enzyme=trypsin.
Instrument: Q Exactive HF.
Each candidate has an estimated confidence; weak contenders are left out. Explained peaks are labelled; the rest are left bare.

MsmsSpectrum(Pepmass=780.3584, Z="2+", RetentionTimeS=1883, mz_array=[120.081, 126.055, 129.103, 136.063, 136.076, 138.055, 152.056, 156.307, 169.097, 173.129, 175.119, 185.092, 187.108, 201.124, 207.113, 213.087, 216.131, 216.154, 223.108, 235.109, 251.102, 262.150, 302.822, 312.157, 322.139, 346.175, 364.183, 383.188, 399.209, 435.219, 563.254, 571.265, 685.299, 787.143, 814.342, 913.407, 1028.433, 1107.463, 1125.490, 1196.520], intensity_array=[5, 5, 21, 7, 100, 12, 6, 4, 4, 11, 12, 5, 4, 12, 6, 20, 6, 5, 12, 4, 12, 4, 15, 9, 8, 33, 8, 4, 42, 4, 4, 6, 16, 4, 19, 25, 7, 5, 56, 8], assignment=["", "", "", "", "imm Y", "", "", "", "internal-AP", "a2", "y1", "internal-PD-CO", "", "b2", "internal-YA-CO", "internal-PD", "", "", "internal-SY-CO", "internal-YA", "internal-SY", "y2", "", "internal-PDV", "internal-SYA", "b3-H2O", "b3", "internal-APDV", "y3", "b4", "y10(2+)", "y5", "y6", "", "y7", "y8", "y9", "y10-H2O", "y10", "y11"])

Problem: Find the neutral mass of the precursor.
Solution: The value is 1558.702 Da, the product of (m/z − 1.00728) and 2.

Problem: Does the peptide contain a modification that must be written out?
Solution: No modifications to list.

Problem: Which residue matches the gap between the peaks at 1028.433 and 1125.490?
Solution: Measured gap 97.057 versus residue mass 97.053: a match to proline (P).

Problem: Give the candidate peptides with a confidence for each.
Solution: ISYAPDVENGDHSR
Match confidence: near certain, 99%

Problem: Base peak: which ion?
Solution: The ion imm Y accounts for m/z 136.076: the immonium ion of tyrosine.

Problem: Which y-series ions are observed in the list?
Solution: y1, y2, y3, y5, y6, y7, y8, y9, y10 and y11.

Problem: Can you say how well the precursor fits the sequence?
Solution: +0.7 ppm, based on a calculated m/z of 780.3579.